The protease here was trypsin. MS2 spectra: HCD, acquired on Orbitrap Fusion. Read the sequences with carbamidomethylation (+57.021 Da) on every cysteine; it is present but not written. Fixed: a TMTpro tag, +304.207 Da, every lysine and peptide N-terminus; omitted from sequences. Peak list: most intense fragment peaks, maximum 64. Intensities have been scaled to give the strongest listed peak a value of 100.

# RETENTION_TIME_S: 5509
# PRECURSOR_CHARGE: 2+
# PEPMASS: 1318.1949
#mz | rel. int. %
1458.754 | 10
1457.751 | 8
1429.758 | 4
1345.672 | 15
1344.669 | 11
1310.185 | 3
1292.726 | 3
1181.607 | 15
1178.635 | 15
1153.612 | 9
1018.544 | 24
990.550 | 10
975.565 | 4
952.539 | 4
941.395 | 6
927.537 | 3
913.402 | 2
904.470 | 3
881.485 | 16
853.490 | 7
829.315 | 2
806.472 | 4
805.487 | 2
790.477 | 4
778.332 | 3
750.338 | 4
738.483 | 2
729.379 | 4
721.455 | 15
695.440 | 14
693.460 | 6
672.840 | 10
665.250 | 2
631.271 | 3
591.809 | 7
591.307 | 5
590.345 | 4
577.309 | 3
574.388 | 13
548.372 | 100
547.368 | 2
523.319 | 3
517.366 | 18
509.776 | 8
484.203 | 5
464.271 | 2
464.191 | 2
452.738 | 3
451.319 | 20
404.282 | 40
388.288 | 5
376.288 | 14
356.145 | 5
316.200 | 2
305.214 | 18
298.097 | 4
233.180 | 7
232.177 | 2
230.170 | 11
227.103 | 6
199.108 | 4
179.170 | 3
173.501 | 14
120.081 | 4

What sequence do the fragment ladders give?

The precursor has m/z 1318.1949 and charge 2+, which gives a neutral mass of 2634.375 Da.

Start at 19.018 (water plus a proton) and follow the y series from the C-terminus:
y1 451.319: +432.301 = K(+304.21)
y2 548.372: +97.053 = P
y3 695.440: +147.068 = F
y5 952.539: +257.099 = possibly A + W, or C(+57.02) + P, or E + Q (order not shown)
y7 1178.635: +226.096 = possibly E + P (order not shown)
Spacing between the final y ion and MH+: 1456.75 = a gap, left open

Reading from the N-terminal end, the b series starts at a proton (1.007):
b1 404.282: +403.275 = V with the terminal +304.21
b2 517.366: +113.084 = L/I
b3 574.388: +57.022 = G
b4 721.455: +147.067 = F
b5 881.485: +160.030 = C(+57.02)
b6 1018.544: +137.059 = H
b7 1181.607: +163.063 = Y
b8 1344.669: +163.062 = Y
b9 1457.751: +113.082 = L/I

From these steps alone: VLGFCHYYL{226.096}{257.099}FPK. Leu and Ile weigh the same, so both are written L.

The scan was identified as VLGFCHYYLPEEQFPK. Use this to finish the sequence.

226.096 Da is PE, whose residues add up to 226.095.
257.099 Da is EQ, whose residues add up to 257.101.
Total: 2634.380 Da calculated, 2634.375 Da from the precursor.

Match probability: 99%
Labelled peaks: 451.319 [y1]; 548.372 [y2]; 695.440 [y3]; 952.539 [y5]; 1178.635 [y7]; 404.282 [b1]; 517.366 [b2]; 574.388 [b3]; 721.455 [b4]; 881.485 [b5]; 1018.544 [b6]; 1181.607 [b7]; 1344.669 [b8]; 672.840 [b8^2+]; 1457.751 [b9]; 729.379 [b9^2+]; 805.487 [y4-H2O]; 806.472 [y4-NH3]; 376.288 [a1]; 693.460 [a4]; 853.490 [a5]; 990.550 [a6]; 1153.612 [a7]; 1429.758 [a9]; 199.108 [internal-PE-CO]; 227.103 [internal-PE]; 298.097 [internal-CH]; 356.145 [internal-PEE]; 464.191 [internal-HYY]; 484.203 [internal-PEEQ]; 631.271 [internal-PEEQF]; 120.081 [immonium F]; 305.214 [tag ion]; 1345.672 [b8 M+1]; 1458.754 [b9 M+1]